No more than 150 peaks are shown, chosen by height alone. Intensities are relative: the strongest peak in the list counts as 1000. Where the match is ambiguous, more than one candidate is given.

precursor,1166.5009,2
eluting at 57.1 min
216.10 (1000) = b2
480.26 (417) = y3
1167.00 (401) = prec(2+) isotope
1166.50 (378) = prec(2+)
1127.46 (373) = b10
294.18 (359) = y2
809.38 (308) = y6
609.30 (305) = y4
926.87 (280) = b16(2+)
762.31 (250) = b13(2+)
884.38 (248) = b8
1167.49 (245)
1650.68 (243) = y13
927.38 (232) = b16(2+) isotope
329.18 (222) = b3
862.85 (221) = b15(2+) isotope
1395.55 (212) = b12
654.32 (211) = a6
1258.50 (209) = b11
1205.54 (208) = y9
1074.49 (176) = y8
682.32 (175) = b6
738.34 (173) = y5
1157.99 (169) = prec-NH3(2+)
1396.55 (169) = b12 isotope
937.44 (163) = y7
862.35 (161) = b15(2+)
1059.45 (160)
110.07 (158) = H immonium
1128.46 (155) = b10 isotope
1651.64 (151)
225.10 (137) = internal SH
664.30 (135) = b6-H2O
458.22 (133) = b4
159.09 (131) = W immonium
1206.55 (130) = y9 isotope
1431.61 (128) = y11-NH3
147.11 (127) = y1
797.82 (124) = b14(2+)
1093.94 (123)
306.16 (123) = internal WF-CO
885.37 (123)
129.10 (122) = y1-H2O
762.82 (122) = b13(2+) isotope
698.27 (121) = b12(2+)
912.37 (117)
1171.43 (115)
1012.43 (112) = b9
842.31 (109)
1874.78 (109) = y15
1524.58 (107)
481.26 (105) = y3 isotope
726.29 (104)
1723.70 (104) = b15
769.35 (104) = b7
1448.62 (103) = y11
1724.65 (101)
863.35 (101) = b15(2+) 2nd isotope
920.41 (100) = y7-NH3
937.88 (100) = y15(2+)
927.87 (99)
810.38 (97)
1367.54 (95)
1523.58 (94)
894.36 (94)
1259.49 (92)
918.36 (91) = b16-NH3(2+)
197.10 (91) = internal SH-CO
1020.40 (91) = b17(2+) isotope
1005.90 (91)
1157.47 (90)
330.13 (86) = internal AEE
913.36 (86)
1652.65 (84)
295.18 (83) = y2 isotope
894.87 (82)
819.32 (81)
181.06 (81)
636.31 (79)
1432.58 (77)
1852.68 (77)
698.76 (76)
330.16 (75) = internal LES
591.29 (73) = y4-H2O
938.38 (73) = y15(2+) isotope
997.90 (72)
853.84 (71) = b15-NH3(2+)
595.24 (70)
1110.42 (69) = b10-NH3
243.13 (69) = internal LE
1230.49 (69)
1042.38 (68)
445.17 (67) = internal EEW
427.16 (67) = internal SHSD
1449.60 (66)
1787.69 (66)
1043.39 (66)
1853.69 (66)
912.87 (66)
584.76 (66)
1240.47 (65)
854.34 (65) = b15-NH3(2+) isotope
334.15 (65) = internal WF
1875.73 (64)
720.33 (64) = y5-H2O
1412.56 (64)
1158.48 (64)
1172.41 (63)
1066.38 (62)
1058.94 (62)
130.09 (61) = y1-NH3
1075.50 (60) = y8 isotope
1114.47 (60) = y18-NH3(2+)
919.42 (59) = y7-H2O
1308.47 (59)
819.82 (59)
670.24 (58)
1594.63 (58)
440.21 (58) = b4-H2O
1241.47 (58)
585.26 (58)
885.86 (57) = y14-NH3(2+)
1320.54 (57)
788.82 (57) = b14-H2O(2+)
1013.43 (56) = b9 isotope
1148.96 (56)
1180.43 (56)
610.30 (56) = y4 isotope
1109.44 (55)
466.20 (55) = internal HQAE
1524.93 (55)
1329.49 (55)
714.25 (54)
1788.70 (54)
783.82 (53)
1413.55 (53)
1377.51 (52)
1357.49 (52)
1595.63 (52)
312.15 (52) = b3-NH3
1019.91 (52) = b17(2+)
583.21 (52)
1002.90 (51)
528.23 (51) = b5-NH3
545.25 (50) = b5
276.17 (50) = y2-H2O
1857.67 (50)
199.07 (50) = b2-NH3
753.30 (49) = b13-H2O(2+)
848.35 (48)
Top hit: SQLESHSDQN(deam)MHQAEEWFK (0.99)
PTMs: deamidation on N10; Formula: C99H142N28O36S; Theoretical neutral mass: 2330.9862 Da; Precursor mass error: +0.4 ppm; Intensity explained: 70%; Bonds covered: 17 of 18; Source protein: Neurofilament medium polypeptide (NEFM, P07197); Observed mass: 2330.987 Da; Order not shown by the fragments: S1-Q2

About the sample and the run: Taxon: Homo sapiens. The protease here was trypsin. Dissociation method: HCD.